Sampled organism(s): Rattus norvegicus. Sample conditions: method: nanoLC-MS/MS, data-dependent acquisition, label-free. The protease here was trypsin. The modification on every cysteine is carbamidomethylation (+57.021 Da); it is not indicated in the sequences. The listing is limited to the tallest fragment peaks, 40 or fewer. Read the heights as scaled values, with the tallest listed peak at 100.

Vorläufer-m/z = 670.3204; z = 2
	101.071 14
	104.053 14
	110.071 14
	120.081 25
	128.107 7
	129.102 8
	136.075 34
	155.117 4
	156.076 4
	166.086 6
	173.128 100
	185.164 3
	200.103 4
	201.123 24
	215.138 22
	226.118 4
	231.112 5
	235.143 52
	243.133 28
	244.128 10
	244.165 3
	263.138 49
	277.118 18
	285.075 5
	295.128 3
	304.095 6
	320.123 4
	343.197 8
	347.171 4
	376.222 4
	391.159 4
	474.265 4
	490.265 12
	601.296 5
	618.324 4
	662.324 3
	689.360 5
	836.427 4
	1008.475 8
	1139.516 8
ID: TVMGDFAQFVD[-18.0106]K
Chance of being right: 0.90
Chemical formula: C61H90N14O18S; Monoisotopic mass: 1338.6278 Da; Bond coverage: 8 of 11; From protein: Albumin (Alb, P02770); Species: Rattus norvegicus; Neutral mass: 1338.626 Da; Stretches of unproven order: T1-V2, G4-D5, D11-K12
Ion assignments:
* 244.13 = y2
* 343.20 = y3
* 490.27 = y4
* 618.32 = y5
* 689.36 = y6
* 836.43 = y7
* 1008.48 = y9
* 1139.52 = y10
* 201.12 = b2
* 129.10 = y1-18
* 226.12 = y2-18
* 601.30 = y5-17
* 173.13 = a2
* 200.10 = int AQ
* 304.10 = int MGD
* 320.12 = int GDF
* 347.17 = int FAQ
* 391.16 = int GDFA
* 101.07 = imm. Q
* 104.05 = imm. M
* 120.08 = imm. F